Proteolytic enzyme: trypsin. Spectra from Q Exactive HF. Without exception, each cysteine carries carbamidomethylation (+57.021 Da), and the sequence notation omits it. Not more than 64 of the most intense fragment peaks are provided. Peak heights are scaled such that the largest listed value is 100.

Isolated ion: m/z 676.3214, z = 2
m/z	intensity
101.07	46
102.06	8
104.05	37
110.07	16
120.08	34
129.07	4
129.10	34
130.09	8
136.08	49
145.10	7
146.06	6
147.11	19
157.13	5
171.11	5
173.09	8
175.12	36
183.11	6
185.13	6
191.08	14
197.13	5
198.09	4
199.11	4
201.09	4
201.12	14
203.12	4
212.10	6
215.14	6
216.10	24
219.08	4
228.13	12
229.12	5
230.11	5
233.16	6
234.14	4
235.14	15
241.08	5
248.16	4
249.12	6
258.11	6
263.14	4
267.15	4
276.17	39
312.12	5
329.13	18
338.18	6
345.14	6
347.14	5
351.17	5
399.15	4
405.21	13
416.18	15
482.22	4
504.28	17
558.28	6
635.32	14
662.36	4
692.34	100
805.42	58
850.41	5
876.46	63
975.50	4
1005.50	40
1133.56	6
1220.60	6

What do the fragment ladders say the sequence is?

The precursor, m/z 676.3214 with charge state 2+, has neutral mass 1350.628 Da.

We read the y series from the C-terminus, starting from water plus a proton (19.018):
y1 175.12: +156.10 = R
y2 276.17: +101.05 = T
y3 405.21: +129.04 = E
y4 504.28: +99.07 = V
y5 635.32: +131.04 = M
y6 692.34: +57.02 = G
y7 805.42: +113.08 = L/I
y8 876.46: +71.04 = A
y9 1005.50: +129.04 = E
y10 1133.56: +128.06 = Q
MH+ minus the last y ion: 218.08 = a mass that would fit A + M(+15.99), or M + S

b ladder, starting at 1.007 for a proton, read from the N-terminus:
b2 219.08: +218.07 = a mass that would fit A + M(+15.99), or M + S
b3 347.14: +128.06 = Q

These singly charged ions give only part of the sequence: [218.07]QEALGMVETR. L = Leu or Ile.

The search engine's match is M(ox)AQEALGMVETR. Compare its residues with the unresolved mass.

The gap of 218.07 is M(ox)A, calculated 218.073.
Its calculated mass is 1350.627 Da, and the precursor gives 1350.628.

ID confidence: almost certain
Ion assignments: 175.12 y1, 276.17 y2, 405.21 y3, 504.28 y4, 635.32 y5, 692.34 y6, 805.42 y7, 876.46 y8, 1005.50 y9, 1133.56 y10, 219.08 b2, 347.14 b3, 558.28 y10-H2O^2, 329.13 b3-H2O, 191.08 a2, 157.13 internal AL-CO, 171.11 internal LG, 173.09 internal EA-CO, 185.13 internal AL, 201.09 internal EA, 201.12 internal VE-CO, 229.12 internal VE, 230.11 internal QE-CO, 258.11 internal QE, 101.07 Q immonium, 102.06 E immonium, 104.05 M immonium